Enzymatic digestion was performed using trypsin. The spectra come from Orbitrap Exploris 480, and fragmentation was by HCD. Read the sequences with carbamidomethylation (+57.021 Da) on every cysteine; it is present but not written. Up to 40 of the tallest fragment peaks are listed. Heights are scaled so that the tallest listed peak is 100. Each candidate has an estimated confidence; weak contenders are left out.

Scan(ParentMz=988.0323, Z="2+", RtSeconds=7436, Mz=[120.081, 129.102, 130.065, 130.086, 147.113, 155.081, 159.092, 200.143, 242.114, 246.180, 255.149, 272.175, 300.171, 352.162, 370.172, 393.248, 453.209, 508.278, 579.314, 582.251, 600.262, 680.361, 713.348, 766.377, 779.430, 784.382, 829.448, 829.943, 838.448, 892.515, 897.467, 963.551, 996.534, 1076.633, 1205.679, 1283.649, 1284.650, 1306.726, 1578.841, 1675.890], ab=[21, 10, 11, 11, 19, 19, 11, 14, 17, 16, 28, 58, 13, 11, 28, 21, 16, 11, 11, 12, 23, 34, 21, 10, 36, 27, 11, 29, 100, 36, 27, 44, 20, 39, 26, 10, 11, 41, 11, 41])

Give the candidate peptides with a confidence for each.
WLPGSQTELAIVTADFVK, 99%

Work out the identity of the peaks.
147.113 (y1), 246.180 (y2), 393.248 (y3), 508.278 (y4), 579.314 (y5), 680.361 (y6), 779.430 (y7), 892.515 (y8), 963.551 (y9), 1076.633 (y10), 1205.679 (y11), 1306.726 (y12), 1578.841 (y15), 1675.890 (y16), 838.448 (y16^2), 300.171 (b2), 129.102 (y1-H2O), 130.086 (y1-NH3), 829.448 (y16-H2O^2), 829.943 (y16-NH3^2), 272.175 (a2), 155.081 (int PG), 242.114 (int PGS), 370.172 (int PGSQ), 600.262 (int PGSQTE), 120.081 (imm. F), 159.092 (imm. W)

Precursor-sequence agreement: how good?
Calc. m/z 988.0304, error +1.9 ppm.

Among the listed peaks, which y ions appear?
y1, y2, y3, y4, y5, y6, y7, y8, y9, y10, y11, y12, y15 and y16.

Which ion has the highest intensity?
That's y16^2 at m/z 838.448, in other words the last 16 residues (PGSQTELAIVTADFVK), charge 2+.

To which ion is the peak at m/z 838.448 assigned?
That's y16^2 at m/z 838.448, in other words the last 16 residues (PGSQTELAIVTADFVK), charge 2+.